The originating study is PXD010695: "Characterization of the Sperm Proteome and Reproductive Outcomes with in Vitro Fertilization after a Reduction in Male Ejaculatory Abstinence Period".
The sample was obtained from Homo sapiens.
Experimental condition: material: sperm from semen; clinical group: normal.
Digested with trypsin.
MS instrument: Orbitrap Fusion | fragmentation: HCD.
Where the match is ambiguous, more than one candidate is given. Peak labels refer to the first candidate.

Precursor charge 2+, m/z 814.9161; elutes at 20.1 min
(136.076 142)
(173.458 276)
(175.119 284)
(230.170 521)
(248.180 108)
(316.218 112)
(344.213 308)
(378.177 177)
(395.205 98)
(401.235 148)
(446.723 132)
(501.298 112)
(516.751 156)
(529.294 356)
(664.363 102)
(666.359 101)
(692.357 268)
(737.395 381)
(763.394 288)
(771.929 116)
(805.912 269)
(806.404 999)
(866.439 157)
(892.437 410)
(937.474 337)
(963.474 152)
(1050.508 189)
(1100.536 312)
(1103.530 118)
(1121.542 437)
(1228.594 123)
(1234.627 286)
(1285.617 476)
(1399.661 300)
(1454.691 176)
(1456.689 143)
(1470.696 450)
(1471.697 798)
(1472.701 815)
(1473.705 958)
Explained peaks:
y_1 +R: 175.12
y_3 +YG: 395.21
y_6 +SAL: 666.36
y_7 +A: 737.40
y_8 +E: 866.44
y_9 +A: 937.47
y_10 +Y: 1100.54
y_11 +Q: 1228.59
y_12 +G: 1285.62
b_1 +[TMT6plex]-N: 344.21
b_2 +G: 401.24
b_3 +Q: 529.29
b_4 +Y: 692.36
b_5 +A: 763.39
b_6 +E: 892.44
b_7 +A: 963.47
b_8 +S: 1050.51
b_9 +A: 1121.54
b_10 +L: 1234.63
y_3-NH3: 378.18
b_9-H2O: 1103.53
a_1: 316.22
a_3: 501.30
a_4: 664.36
precursor-H2O²⁺: 805.91
precursor-NH3²⁺: 806.40
Imm-Y: 136.08
tag ion: 230.17
Shortlist:
1. [TMT6plex]-NGQYAEASALYGR (prob. 0.99)
PTMs: a TMT 6/10/11-plex tag on the N-terminus
Molecular formula: C68[13C]4H110N19[15N]O23
Theoretical neutral mass: 1627.8157 Da
Precursor mass error: +1.2 ppm
Bonds covered: 11 of 12
Organism: Homo sapiens
Neutral mass: 1627.818 Da